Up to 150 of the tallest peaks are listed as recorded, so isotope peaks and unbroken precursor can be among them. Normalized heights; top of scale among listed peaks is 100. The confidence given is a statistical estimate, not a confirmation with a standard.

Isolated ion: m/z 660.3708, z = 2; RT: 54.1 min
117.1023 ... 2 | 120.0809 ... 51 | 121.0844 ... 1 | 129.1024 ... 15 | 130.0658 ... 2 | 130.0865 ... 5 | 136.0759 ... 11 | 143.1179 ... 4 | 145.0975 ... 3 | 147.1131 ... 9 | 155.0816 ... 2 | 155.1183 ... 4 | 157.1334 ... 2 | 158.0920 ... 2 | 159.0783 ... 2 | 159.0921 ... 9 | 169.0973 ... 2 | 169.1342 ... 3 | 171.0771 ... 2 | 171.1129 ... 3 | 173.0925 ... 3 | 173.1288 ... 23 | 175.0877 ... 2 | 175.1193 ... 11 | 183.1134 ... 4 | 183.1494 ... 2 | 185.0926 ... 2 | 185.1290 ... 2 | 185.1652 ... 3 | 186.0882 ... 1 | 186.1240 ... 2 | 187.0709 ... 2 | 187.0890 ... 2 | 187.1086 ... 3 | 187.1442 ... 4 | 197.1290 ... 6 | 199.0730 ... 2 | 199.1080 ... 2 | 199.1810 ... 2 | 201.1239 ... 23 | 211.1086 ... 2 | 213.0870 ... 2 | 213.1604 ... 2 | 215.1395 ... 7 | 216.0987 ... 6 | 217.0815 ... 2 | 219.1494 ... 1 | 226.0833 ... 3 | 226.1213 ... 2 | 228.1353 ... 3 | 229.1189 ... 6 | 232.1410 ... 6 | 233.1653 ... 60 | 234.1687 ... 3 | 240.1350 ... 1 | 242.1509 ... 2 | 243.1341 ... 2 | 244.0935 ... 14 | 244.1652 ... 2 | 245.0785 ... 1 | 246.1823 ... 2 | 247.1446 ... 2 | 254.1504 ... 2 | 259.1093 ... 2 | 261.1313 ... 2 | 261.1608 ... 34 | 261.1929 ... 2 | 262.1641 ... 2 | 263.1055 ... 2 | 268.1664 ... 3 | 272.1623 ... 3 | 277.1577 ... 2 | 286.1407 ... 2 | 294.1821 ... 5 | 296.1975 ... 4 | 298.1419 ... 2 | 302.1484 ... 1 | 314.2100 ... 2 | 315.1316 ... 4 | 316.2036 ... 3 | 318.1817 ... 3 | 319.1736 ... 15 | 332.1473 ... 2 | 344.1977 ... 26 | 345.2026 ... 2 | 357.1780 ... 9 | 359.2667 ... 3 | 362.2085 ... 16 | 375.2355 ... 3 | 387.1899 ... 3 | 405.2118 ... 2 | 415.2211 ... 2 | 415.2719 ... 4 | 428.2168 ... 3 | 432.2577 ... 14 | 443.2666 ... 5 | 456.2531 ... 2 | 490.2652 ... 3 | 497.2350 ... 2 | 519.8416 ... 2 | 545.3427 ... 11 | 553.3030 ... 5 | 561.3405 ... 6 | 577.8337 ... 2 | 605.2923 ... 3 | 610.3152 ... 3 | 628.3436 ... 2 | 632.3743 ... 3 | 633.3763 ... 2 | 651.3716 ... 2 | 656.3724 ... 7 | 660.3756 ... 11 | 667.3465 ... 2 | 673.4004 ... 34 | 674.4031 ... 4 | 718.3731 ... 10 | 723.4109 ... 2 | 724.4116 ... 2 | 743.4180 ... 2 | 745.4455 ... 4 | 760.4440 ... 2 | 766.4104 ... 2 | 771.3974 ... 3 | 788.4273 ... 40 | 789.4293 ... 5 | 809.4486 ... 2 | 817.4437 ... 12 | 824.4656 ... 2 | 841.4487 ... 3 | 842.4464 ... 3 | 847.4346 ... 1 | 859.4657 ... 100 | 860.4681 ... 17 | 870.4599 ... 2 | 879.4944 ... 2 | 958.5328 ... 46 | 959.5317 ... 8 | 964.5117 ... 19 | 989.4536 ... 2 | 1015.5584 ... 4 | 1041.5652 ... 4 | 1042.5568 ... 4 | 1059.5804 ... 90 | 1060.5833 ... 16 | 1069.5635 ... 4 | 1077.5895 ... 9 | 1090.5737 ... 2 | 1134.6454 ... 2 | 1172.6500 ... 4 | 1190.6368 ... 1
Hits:
#1 FLTVADQLLSGR (very high)
PTMs: none
Elemental formula: C59H98N16O18
Calculated mass: 1318.7245 Da
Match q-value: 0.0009
Observed mass: 1318.727 Da
Identified fragments: 175.12 is y1; 232.14 is y2; 319.17 is y3; 432.26 is y4; 545.34 is y5; 673.40 is y6; 788.43 is y7; 859.47 is y8; 958.53 is y9; 1059.58 is y10; 261.16 is b2; 362.21 is b3; 158.09 is y1-NH3; 302.15 is y3-NH3; 656.37 is y6-NH3; 771.40 is y7-NH3; 841.45 is y8-H2O; 1041.57 is y10-H2O; 577.83 is y11-H2O^2+; 344.20 is b3-H2O; 443.27 is b4-H2O; 233.17 is a2; 651.37 is precursor-H2O^2+; 660.38 is precursor^2+; 143.12 is int. VA-CO; 159.08 is int. AD-CO; 171.11 is int. VA; 173.13 is int. TV-CO; 183.11 is int. TV-H2O; 187.07 is int. AD; 187.14 is int. LT-CO; 197.13 is int. LT-H2O; 201.12 is int. TV; 215.14 is int. LT; 216.10 is int. DQ-CO; 242.15 is int. QL; 244.09 is int. DQ; 254.15 is int. TVA-H2O; 272.16 is int. TVA; 286.14 is int. VAD; 296.20 is int. LTV-H2O; 314.21 is int. LTV; 315.13 is int. ADQ; 357.18 is int. DQL; 387.19 is int. TVAD; 428.22 is int. ADQL; 120.08 is imm(F); 121.08 is imm(F) M+1; 234.17 is a2 M+1; 262.16 is b2 M+1; 345.20 is b3-H2O M+1; 674.40 is y6 M+1; 789.43 is y7 M+1; 842.45 is y8-H2O M+1; 860.47 is y8 M+1; 959.53 is y9 M+1; 1060.58 is y10 M+1

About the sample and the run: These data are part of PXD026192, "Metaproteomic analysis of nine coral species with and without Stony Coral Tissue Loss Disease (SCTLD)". Conditions of this sample: organism: Pseudodiploria clivosa; material: coral nubbin (tissue with skeleton). Protease: trypsin. Acquisition was done on Orbitrap Fusion Lumos.